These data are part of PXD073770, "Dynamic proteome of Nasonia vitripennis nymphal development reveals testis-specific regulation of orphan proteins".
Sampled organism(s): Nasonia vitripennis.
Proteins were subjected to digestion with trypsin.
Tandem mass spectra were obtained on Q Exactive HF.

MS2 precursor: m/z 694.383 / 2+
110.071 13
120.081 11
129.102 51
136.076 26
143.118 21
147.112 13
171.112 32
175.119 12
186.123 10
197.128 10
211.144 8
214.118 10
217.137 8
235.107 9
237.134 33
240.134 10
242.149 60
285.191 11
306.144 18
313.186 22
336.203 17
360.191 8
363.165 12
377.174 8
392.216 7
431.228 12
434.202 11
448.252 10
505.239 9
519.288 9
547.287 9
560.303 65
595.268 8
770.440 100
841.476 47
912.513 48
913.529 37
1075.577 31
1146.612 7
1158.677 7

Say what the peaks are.
y8 at 770.440; y6 at 560.303; b3 at 242.149; y1-H2O at 129.102; y10 at 912.513; y9 at 841.476; b2 at 171.112; y11 at 1075.577; Y immonium at 136.076; b4 at 313.186; a2 at 143.118; internal AAY at 306.144; y1 at 147.112; a4 at 285.191; internal AAP at 240.134; y10-NH3++ at 448.252; a6 at 519.288; b6 at 547.287; internal AY at 235.107; internal PL at 211.144; y12 at 1146.612; y4 at 392.216

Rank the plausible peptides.
GIAAYAAPLPASSAK
Conf.: very high, 99%

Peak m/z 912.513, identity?
The ion y10 accounts for m/z 912.513: the last 10 residues (AAPLPASSAK), charge 1+.

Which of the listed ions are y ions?
y1, y4, y6, y8, y9, y10, y11 and y12.

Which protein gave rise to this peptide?
Cuticle protein 6 (103316959, A0A7M7HD28), residues 187 to 201.

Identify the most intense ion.
You are looking at y8 at m/z 770.440, which corresponds to the last 8 residues (PLPASSAK), charge 1+.